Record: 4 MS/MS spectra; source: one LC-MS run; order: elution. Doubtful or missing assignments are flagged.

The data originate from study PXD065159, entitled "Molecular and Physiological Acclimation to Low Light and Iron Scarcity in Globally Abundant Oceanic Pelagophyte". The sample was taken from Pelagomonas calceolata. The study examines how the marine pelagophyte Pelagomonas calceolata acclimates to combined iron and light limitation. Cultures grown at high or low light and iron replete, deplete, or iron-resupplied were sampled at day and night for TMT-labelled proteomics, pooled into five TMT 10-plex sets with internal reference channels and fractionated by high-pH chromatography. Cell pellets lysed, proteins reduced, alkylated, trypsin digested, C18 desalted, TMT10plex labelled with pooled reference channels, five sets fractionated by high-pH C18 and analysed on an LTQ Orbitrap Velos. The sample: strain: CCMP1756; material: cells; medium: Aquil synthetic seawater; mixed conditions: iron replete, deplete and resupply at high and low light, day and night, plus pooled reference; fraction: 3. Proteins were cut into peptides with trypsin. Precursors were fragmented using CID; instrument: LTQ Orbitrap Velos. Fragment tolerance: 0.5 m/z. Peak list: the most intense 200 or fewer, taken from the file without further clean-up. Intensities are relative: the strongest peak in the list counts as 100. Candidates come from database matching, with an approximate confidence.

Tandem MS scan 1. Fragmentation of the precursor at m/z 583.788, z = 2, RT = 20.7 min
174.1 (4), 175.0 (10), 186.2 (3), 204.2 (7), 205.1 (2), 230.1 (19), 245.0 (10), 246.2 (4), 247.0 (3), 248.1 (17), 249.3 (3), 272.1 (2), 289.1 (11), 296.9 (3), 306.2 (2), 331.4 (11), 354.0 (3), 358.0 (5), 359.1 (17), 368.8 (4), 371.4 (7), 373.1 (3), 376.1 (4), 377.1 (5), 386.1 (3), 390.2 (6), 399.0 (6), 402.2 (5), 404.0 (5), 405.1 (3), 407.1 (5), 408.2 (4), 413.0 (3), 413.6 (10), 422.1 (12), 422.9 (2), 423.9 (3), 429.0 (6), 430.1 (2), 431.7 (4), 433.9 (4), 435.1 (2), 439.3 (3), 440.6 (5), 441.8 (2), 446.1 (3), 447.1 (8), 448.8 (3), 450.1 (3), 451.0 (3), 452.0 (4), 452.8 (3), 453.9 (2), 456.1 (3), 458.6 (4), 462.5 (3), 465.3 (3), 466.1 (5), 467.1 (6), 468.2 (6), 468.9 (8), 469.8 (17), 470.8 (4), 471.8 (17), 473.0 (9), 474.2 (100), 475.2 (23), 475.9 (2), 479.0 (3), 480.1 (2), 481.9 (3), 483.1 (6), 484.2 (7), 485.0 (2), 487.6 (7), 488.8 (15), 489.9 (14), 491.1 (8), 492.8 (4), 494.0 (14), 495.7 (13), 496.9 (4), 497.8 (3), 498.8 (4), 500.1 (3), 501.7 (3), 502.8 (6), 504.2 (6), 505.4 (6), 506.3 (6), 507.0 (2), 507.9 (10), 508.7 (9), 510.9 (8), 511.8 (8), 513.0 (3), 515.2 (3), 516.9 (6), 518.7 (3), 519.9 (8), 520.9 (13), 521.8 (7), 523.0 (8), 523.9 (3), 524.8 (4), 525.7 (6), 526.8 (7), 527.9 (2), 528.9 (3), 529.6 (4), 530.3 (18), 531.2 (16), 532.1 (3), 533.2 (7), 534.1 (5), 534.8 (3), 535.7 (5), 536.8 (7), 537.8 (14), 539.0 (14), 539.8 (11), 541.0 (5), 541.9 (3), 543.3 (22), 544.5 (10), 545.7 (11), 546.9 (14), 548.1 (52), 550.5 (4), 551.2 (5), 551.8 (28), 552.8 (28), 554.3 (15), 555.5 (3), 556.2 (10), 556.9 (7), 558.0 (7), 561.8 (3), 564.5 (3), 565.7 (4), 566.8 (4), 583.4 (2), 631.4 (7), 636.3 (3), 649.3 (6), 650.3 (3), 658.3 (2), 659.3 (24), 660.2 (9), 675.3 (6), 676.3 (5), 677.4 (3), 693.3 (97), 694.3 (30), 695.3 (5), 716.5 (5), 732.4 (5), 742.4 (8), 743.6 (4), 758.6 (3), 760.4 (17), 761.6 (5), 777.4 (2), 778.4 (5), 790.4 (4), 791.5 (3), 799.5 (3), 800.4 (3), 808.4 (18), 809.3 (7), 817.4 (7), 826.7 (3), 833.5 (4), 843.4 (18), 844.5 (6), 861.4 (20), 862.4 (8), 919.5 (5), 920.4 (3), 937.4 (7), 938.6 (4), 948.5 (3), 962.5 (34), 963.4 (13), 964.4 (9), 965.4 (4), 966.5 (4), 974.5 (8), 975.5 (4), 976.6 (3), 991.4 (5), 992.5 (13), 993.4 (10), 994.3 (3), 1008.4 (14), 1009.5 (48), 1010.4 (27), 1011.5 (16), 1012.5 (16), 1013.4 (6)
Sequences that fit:
- [TMT6plex]-EDGQTTMR [90%]
Annotated peaks: y1 +R at 175.0; y2 +M at 306.2; y3 +T at 407.1; y5 +QT at 636.3; y6 +G at 693.3; y7 +D at 808.4; b1 +[TMT6plex]-E at 359.1; b2 +D at 474.2; b4 +GQ at 659.3; b5 +T at 760.4; b6 +T at 861.4; b7 +M at 992.5; y2-NH3 at 289.1; b5-H2O at 742.4; b6-H2O at 843.4; b7-H2O at 974.5; b2+i at 475.2; b4+i at 660.2; y6+i at 694.3; b5+i at 761.6; y7+i at 809.3; b6+i at 862.4; b7+i at 993.4

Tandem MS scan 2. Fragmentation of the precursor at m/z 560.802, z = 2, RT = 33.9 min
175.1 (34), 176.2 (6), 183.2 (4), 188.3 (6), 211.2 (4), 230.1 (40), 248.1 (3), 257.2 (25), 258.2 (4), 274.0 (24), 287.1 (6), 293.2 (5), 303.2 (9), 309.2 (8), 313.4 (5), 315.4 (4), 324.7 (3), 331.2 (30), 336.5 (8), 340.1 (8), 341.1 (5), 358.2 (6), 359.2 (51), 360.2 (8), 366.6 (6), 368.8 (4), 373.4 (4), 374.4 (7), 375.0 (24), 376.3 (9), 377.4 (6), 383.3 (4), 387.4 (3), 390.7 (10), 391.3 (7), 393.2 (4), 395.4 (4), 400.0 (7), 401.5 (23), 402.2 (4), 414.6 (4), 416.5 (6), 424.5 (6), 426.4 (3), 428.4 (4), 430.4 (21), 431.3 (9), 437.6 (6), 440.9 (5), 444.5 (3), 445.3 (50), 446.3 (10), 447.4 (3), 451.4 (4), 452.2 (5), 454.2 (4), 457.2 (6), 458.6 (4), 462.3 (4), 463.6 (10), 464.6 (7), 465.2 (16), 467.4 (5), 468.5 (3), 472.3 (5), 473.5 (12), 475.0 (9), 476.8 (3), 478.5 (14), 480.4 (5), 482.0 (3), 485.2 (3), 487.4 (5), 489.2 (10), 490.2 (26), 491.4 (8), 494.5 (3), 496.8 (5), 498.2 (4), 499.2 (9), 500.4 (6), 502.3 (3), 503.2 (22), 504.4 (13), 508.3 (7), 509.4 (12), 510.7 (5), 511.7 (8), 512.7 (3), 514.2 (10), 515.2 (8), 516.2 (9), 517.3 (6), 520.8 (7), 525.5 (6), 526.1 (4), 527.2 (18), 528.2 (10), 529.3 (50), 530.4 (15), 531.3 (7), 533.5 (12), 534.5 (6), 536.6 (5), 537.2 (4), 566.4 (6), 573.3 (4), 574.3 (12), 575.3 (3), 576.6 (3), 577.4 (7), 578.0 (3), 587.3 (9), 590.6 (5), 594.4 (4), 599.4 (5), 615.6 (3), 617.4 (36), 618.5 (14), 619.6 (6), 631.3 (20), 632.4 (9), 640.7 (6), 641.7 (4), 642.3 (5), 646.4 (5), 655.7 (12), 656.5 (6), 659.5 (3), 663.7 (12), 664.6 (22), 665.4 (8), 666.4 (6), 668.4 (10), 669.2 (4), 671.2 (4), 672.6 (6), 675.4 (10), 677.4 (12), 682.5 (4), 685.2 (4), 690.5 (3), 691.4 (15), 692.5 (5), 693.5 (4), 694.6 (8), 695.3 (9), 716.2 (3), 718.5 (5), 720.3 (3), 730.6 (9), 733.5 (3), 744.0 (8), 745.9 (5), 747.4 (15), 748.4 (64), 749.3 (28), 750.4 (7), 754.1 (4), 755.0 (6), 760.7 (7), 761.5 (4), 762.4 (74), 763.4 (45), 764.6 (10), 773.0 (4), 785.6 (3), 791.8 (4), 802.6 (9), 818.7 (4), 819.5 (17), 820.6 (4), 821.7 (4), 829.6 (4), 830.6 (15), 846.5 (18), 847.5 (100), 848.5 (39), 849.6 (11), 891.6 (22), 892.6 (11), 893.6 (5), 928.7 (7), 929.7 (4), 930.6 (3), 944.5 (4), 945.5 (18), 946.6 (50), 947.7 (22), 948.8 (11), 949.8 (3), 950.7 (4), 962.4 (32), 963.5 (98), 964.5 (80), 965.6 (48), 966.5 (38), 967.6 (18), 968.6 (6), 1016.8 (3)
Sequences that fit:
- [TMT6plex]-EMSNGVVR [85%]
Annotated peaks: y1 +R at 175.1; y3 +VV at 373.4; y4 +G at 430.4; y6 +SN at 631.3; y7 +M at 762.4; b1 +[TMT6plex]-E at 359.2; b2 +M at 490.2; b3 +S at 577.4; b4 +N at 691.4; b5 +G at 748.4; b6 +V at 847.5; b7 +V at 946.6; y2-NH3 at 257.2; b2-H2O at 472.3; a1 at 331.2; a2 at 462.3; b1+i at 360.2; b2+i at 491.4; y6+i at 632.4; b4+i at 692.5; b5+i at 749.3; y7+i at 763.4; b6+i at 848.5; b7+i at 947.7

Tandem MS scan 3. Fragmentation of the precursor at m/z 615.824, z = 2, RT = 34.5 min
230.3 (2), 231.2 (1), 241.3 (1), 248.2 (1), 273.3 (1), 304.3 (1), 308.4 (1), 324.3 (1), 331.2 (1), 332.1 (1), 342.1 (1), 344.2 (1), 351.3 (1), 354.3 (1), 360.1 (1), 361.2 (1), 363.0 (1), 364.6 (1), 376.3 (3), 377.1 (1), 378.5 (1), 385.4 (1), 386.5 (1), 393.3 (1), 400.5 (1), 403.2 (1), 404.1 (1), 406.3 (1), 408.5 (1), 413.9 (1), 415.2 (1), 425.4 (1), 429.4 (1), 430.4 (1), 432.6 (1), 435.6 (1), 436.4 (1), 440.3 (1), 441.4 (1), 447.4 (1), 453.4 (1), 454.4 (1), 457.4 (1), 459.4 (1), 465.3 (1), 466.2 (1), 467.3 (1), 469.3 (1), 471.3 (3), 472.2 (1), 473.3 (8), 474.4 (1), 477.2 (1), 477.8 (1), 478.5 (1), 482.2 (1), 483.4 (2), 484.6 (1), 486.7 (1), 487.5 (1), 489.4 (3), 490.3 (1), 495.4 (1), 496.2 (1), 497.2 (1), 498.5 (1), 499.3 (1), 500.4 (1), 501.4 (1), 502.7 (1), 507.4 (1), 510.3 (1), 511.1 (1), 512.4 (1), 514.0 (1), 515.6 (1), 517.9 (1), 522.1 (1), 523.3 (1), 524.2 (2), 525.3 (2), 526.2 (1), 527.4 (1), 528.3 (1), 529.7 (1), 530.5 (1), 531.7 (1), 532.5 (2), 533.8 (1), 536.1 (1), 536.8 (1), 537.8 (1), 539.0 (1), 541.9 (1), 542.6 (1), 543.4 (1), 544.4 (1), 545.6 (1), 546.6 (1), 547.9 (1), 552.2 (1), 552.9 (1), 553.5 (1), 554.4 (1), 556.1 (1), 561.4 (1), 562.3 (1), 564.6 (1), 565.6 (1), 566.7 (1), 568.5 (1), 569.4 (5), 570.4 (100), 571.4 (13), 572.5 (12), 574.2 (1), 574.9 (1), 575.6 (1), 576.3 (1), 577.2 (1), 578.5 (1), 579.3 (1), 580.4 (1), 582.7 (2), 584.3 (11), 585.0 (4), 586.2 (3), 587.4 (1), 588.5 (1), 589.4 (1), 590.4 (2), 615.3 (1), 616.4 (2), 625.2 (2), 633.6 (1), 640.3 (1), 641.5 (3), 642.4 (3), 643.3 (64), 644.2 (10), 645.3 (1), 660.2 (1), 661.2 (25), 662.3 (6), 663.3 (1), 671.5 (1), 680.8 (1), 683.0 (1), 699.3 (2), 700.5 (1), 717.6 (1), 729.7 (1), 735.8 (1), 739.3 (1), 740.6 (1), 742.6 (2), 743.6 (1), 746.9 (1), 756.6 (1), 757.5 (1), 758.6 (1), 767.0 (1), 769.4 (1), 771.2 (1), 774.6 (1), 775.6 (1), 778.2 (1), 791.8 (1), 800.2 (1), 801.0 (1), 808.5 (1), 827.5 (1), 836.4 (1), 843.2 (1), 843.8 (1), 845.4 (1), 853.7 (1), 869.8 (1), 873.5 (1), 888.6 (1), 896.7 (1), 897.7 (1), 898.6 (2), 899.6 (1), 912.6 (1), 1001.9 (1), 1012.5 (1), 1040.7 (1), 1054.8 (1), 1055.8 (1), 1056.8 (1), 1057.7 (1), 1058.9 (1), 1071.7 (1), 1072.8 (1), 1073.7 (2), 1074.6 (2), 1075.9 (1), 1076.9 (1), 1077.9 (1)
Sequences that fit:
- [Acetyl]-SETETAPPK[TMT6plex] [90%]
Annotated peaks: y1 +K[TMT6plex] at 376.3; y2 +P at 473.3; y3 +P at 570.4; y4 +A at 641.5; y5 +T at 742.6; b4 at 489.4; b5 +T at 590.4; b6 +A at 661.2; b4-H2O at 471.3; b6-H2O at 643.3; y1+i at 377.1; b4-H2O+i at 472.2; y2+i at 474.4; b4+i at 490.3; y3+i at 571.4; b6-H2O+i at 644.2; b6+i at 662.3; y5+i at 743.6

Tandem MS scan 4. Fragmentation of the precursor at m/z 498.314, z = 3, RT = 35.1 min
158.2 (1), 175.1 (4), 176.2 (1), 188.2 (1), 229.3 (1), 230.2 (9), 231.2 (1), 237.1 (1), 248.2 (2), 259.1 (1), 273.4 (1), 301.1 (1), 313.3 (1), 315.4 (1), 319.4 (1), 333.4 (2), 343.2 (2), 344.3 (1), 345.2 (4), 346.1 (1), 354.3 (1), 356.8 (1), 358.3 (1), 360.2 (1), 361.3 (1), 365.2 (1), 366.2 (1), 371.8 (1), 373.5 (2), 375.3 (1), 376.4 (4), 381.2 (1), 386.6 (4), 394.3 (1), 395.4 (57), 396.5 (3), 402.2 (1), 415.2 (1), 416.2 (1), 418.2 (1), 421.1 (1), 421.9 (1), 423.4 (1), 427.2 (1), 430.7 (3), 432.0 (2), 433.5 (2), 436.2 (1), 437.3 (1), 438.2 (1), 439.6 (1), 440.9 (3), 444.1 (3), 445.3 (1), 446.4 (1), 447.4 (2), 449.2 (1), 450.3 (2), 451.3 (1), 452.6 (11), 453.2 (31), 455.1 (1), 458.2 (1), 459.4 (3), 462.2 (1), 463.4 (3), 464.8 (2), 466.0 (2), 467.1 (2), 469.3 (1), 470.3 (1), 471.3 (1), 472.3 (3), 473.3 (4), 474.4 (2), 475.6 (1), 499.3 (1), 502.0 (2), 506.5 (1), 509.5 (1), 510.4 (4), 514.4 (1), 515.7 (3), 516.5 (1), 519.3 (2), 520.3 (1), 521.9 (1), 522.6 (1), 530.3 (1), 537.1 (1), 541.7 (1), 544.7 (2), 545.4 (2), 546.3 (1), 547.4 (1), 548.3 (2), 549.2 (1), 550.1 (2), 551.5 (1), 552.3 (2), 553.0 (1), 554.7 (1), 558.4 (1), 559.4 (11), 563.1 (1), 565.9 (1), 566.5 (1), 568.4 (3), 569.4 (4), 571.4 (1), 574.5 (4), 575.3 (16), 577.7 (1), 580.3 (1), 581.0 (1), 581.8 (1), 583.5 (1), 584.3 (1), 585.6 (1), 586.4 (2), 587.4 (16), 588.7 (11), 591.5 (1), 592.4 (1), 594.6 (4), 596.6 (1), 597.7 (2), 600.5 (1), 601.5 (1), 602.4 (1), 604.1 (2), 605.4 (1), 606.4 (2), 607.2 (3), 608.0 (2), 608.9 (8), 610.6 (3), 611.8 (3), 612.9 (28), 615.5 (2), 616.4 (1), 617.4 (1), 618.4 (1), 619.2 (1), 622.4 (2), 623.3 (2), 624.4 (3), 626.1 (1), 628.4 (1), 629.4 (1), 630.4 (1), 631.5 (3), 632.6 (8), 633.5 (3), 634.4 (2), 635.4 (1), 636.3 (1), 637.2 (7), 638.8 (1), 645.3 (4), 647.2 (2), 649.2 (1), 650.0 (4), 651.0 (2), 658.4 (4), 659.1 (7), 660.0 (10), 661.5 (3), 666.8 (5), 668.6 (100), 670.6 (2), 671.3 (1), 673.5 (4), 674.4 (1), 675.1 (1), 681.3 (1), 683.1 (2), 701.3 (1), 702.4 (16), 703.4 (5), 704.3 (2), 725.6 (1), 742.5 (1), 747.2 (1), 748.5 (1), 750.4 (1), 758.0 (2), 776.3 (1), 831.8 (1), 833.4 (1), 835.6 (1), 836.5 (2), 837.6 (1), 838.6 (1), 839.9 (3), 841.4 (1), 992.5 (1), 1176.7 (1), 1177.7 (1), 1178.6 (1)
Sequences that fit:
- [TMT6plex]-DQK[TMT6plex]SISK[TMT6plex] [35%]
Annotated peaks: y1 +K[TMT6plex] at 376.4; y2 +S at 463.4; y6²⁺ at 575.3; b1 +[TMT6plex]-D at 345.2; b2 +Q at 473.3; b4²⁺ +K[TMT6plex]S at 459.4; b6²⁺ or y3-NH3 at 559.4